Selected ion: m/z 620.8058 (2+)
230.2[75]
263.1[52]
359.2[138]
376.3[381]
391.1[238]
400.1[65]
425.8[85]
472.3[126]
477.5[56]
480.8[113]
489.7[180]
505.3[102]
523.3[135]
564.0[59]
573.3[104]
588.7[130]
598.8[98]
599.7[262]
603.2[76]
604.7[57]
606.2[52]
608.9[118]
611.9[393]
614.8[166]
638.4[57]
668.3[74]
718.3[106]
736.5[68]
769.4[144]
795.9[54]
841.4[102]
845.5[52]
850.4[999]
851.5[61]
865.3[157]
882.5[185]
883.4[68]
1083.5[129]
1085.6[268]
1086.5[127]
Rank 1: FDQPDDFK[TMT6plex]
Posterior probability: 98%
Modifications: a TMT 6/10/11-plex tag on K8
Monoisotopic mass: 1239.5975 Da
Error: -0.3 ppm
Bond coverage: 5 of 7
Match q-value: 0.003
Protein's organism: Homo sapiens
Neutral mass: 1239.597 Da
Stretches of unproven order: F1-D2, P4-D5
Fragment ions: b2 263.1; y1-NH3 359.2; y1 376.3; b3 391.1; y5++ 425.8; y6-H2O++ 480.8; y6++ 489.7; y2-H2O 505.3; y2 523.3; b5 603.2; precursor-H2O++ 611.9; y3 638.4; b6 718.3; y4-NH3 736.5; y5 850.4; y5 iso1 851.5; b7 865.3

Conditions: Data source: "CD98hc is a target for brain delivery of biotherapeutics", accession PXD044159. In terms of species, the sample is from Homo sapiens. Proteolytic enzyme: trypsin. The instrument was Orbitrap Fusion, and the fragmentation method was CID. Fragments were measured at unit resolution, so match them within 0.5 m/z.